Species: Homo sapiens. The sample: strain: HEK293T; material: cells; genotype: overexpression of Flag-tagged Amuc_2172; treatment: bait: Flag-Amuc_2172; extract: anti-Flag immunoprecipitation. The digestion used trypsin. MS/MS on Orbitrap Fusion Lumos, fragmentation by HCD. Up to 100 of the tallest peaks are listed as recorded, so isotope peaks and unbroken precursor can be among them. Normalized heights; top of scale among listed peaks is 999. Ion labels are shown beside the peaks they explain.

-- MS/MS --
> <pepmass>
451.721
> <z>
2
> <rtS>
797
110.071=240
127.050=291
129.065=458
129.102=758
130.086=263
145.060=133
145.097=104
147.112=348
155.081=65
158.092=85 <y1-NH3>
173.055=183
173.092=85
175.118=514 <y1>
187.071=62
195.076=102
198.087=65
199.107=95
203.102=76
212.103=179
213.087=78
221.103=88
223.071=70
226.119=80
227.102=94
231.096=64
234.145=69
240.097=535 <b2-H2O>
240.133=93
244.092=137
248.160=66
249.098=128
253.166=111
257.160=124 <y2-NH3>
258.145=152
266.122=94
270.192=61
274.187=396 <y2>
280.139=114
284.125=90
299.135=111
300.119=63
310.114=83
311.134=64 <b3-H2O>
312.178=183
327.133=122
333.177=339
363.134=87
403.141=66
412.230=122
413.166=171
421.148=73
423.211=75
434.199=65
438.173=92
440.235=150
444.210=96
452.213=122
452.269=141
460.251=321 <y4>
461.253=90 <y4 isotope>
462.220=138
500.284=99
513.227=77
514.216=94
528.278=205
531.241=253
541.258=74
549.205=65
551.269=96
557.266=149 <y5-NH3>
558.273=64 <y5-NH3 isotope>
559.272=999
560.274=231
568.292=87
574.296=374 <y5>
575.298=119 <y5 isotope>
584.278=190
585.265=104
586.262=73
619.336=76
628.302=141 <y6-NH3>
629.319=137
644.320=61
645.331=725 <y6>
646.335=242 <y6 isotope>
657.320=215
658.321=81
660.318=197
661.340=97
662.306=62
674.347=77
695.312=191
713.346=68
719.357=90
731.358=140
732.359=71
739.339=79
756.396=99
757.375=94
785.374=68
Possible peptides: {"EQANGEVR": "98%"}
Elemental formula: C35H59N13O15; Bond coverage: 5 of 7; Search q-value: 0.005
Another precursor seems to contribute: LREEEQQQHR, charge 3, m/z 451.56; its peaks: b2 270.192, y2 312.178, y3 440.235, b4 528.278, y4 568.292, b5 657.320, b6 785.374